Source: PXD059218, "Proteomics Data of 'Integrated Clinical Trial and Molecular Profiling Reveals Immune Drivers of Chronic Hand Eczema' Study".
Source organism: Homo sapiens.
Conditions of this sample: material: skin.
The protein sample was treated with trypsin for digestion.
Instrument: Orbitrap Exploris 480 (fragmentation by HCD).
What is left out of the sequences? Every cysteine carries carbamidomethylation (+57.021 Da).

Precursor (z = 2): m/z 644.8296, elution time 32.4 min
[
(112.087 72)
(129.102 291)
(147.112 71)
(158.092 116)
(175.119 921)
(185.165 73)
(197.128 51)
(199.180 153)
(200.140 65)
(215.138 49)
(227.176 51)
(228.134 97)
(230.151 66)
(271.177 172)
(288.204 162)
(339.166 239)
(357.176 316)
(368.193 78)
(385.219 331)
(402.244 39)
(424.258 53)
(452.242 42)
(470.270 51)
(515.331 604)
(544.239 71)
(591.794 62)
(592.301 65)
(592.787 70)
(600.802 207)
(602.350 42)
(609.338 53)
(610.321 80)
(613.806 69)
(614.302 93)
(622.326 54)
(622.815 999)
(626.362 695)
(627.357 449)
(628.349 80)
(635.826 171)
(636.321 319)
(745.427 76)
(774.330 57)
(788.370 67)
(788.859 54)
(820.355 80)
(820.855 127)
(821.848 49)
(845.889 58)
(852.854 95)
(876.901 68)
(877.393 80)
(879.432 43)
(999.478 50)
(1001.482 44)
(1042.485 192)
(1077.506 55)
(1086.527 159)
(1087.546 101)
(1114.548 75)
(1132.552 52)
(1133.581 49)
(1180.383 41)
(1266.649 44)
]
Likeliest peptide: TKYETELNLR and a sodium ion in place of a proton (+21.982 Da), position not fixed by the fragments [90%]
Source protein: Keratin, type I cytoskeletal 14 (KRT14, P02533) | Position in protein: 202-211
Peaks accounted for:
- 112.087: immonium R-NH3
- 158.092: y1-NH3
- 175.119: y1
- 200.140: internal LN-CO
- 228.134: internal LN
- 230.151: b2
- 271.177: y2-NH3
- 288.204: y2
- 339.166: internal ELN-H2O
- 357.176: internal ELN
- 385.219: y3-NH3
- 402.244: y3
- 515.331: y4
- 544.239: b4
- 626.362: y5-H2O
- 635.826: prec-H2O++
- 636.321: prec-NH3++
- 745.427: y6
- 774.330: b6
- 1042.485: y8-NH3
- 1114.548: b9